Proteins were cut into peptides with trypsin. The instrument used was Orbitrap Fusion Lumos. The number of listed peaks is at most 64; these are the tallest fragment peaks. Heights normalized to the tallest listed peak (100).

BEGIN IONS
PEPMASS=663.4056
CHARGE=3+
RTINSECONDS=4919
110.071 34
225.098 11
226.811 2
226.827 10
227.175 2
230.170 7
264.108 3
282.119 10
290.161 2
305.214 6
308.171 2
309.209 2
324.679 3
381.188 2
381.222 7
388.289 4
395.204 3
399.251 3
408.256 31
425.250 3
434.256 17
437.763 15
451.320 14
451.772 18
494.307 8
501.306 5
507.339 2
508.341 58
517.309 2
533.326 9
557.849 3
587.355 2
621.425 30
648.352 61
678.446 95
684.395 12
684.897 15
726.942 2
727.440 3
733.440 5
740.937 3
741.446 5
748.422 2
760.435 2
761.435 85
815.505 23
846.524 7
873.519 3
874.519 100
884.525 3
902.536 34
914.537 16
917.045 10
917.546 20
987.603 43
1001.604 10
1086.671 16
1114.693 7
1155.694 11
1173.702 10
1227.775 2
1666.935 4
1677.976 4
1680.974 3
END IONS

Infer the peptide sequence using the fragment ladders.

The precursor at m/z 663.4056 with charge 3+ has a neutral mass of 1987.195 Da.

The y ladder begins at 19.018 (water plus a proton) and is read from the C-terminus:
y1 451.320: +432.302 = K(+304.21)
y2 508.341: +57.021 = G
y3 621.425: +113.084 = L/I
y4 678.446: +57.021 = G
y5 815.505: +137.059 = H
y6 902.536: +87.031 = S
y7 1001.604: +99.068 = V
y8 1114.693: +113.089 = L/I
y9 1227.775: +113.082 = L/I
The whole peptide (MH+) lies 760.43 above the last y ion, matching a gap, not read here

The b-ion series, read from the N-terminus, with a start of 1.007 (one proton):
b1 434.256: +433.249 = E with the terminal +304.21
b2 533.326: +99.070 = V
b3 648.352: +115.026 = D
b4 761.435: +113.083 = L/I
b5 874.519: +113.084 = L/I
b6 987.603: +113.084 = L/I
b7 1086.671: +99.068 = V
b8 1173.702: +87.031 = S

Match: (tmtpro)-EVDLLLVSHGLGK(tmtpro), calculated mass 1987.196 Da. Caveat: nothing in these steps tells L from I.

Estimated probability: 99%
Assignments: y(1)+ (451.320) | y(2)+ (508.341) | y(3)+ (621.425) | y(4)+ (678.446) | y(5)+ (815.505) | y(5)++ (408.256) | y(6)+ (902.536) | y(6)++ (451.772) | y(7)+ (1001.604) | y(7)++ (501.306) | y(8)+ (1114.693) | y(8)++ (557.849) | y(9)+ (1227.775) | b(1)+ (434.256) | b(2)+ (533.326) | b(3)+ (648.352) | b(4)+ (761.435) | b(5)+ (874.519) | b(6)+ (987.603) | b(7)+ (1086.671) | b(8)+ (1173.702) | b(10)++ (684.395) | b(11)++ (740.937) | y(6)-H2O+ (884.525) | b(8)-H2O+ (1155.694) | a(4)+ (733.440) | a(5)+ (846.524) | internal SH (225.098) | internal LL (227.175) | internal SHG-H2O (264.108) | internal SHG (282.119) | internal HGL (308.171) | internal VSHG (381.188) | internal SHGL (395.204) | H immonium (110.071) | whole tag (305.214) | b(10)++ 13C (684.897) | b(11)++ 13C (741.446)